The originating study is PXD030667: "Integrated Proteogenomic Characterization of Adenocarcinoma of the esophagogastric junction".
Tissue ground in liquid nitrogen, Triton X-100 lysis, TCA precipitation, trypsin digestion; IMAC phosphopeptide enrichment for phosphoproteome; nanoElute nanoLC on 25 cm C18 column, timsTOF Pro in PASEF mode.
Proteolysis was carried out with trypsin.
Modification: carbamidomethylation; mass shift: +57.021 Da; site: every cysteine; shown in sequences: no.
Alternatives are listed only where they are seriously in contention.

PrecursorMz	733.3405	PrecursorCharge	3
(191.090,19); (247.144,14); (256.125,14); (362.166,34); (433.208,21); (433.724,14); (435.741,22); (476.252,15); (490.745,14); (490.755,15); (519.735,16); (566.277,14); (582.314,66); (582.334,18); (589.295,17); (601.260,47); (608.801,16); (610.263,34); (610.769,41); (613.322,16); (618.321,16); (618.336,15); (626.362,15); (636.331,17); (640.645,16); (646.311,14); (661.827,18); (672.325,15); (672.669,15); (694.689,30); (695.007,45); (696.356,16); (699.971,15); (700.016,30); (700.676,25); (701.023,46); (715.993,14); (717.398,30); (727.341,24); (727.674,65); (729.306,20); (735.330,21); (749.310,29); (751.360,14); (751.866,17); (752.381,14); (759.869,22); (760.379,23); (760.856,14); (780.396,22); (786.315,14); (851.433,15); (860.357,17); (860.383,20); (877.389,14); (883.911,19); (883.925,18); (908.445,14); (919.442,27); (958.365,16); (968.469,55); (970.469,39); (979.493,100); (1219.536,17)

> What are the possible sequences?
DFVAPHLAQPTGSQS(+79.97)PPPGSK (confidence 90%); DFVAPHLAQPTGS(+79.97)QSPPPGSK (confidence 5%)

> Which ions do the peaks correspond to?
int(PTG) at 256.125; b3 at 362.166; b4 at 433.208; y9-H3PO4^2 at 433.724; y6 at 582.334; b11^2 at 589.295; y12-H2O^2 at 601.260; b12-H2O^2 at 608.801; y12^2 at 610.263; y12^2 isotope at 610.769; p-H3PO4^3 at 700.676; p-H2O^3 at 727.341; p-NH3^3 at 727.674; y7 at 749.310; b15-H3PO4^2 at 759.869; b7 at 780.396; b8 at 851.433; y8-NH3 at 860.357; y8 at 877.389; y19^2 at 968.469; b9 at 979.493; y12 at 1219.536

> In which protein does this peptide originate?
FAST kinase domain-containing protein 4 (TBRG4, Q969Z0), residues 539 to 559.

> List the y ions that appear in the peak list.
y6, y7, y8, y12 and y19.